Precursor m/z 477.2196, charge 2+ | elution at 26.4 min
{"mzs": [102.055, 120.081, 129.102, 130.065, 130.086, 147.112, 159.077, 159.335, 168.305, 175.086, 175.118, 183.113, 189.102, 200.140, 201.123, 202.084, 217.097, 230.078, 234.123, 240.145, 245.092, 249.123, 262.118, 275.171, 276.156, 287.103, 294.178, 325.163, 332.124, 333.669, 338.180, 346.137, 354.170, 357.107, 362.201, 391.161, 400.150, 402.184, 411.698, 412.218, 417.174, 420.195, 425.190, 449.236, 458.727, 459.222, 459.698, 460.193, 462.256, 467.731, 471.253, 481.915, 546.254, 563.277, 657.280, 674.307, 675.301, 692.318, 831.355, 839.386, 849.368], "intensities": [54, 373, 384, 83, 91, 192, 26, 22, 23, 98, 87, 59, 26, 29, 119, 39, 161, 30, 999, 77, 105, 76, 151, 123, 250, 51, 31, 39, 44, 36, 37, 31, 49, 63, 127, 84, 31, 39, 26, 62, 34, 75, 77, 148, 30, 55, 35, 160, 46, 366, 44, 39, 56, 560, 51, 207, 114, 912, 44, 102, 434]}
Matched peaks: y1 = 147.112, y3 = 275.171, y4 = 362.201, y5 = 449.236, y6 = 563.277, y7 = 692.318, y8 = 839.386, y8^2 = 420.195, b2 = 262.118, b3 = 391.161, y1-H2O = 129.102, y1-NH3 = 130.086, y2-H2O = 200.140, y2-NH3 = 201.123, y6-NH3 = 546.254, y7-H2O = 674.307, y7-NH3 = 675.301, b2-NH3 = 245.092, a2 = 234.123, int(NSSG) = 346.137, immonium E = 102.055, immonium F = 120.081
Putative peptide: NFENSSGAK (99%)
Monoisotopic mass: 952.4250 Da
Precursor error: -0.4 ppm
Bonds covered: 7 of 8
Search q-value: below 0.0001
Neutral mass: 952.425 Da

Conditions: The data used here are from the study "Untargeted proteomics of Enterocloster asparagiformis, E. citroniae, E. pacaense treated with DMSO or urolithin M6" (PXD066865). Sample conditions: material: cell lysate; treatment: vehicle (DMSO); time: 4 h. The proteins were cleaved with trypsin. The experiment used Orbitrap Fusion as its mass spectrometer.